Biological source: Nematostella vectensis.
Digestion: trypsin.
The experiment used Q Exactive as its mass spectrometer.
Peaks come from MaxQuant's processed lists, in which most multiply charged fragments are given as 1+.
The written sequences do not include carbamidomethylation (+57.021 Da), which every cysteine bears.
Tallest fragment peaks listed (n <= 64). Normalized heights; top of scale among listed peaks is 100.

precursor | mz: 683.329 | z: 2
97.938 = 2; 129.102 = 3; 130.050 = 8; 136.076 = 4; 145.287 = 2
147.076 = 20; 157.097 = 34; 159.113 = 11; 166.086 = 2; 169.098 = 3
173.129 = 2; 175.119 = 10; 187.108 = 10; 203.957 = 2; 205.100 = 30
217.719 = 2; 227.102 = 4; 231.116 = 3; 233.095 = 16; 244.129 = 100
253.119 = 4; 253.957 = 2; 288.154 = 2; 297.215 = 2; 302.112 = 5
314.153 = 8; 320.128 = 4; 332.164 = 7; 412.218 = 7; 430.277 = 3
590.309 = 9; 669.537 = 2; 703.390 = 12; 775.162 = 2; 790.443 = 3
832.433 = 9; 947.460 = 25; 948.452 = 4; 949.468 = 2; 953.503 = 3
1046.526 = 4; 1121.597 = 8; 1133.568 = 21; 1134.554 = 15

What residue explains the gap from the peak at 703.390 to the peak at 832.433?
Spacing 129.043 -> glutamate (E), residue mass 129.043.

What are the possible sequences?
TMSVDELCAAIR
Est. probability: 0.99

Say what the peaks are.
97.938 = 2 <n/a>; 129.102 = 3 <n/a>; 130.050 = 8 <n/a>; 136.076 = 4 <n/a>; 145.287 = 2 <n/a>
147.076 = 20 <n/a>; 157.097 = 34 <n/a>; 159.113 = 11 <n/a>; 166.086 = 2 <n/a>; 169.098 = 3 <n/a>
173.129 = 2 <n/a>; 175.119 = 10 <y1+>; 187.108 = 10 <n/a>; 203.957 = 2 <n/a>; 205.100 = 30 <a2+>
217.719 = 2 <n/a>; 227.102 = 4 <n/a>; 231.116 = 3 <n/a>; 233.095 = 16 <b2+>; 244.129 = 100 <n/a>
253.119 = 4 <n/a>; 253.957 = 2 <n/a>; 288.154 = 2 <n/a>; 297.215 = 2 <n/a>; 302.112 = 5 <b3-H2O+>
314.153 = 8 <n/a>; 320.128 = 4 <b3+>; 332.164 = 7 <n/a>; 412.218 = 7 <n/a>; 430.277 = 3 <y4+>
590.309 = 9 <y5+>; 669.537 = 2 <n/a>; 703.390 = 12 <y6+>; 775.162 = 2 <n/a>; 790.443 = 3 <n/a>
832.433 = 9 <y7+>; 947.460 = 25 <y8+>; 948.452 = 4 <n/a>; 949.468 = 2 <n/a>; 953.503 = 3 <n/a>
1046.526 = 4 <y9+>; 1121.597 = 8 <n/a>; 1133.568 = 21 <y10+>; 1134.554 = 15 <n/a>

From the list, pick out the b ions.
b2 and b3.

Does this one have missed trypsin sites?
None were missed.

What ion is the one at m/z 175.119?
The ion y1+ gives the peak at m/z 175.119; it corresponds to the last residue (R), charge 1+.

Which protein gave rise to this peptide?
RNA-binding protein RO60 (NEMVEDRAFT_v1g199545, A7RN19), residues 236 to 247.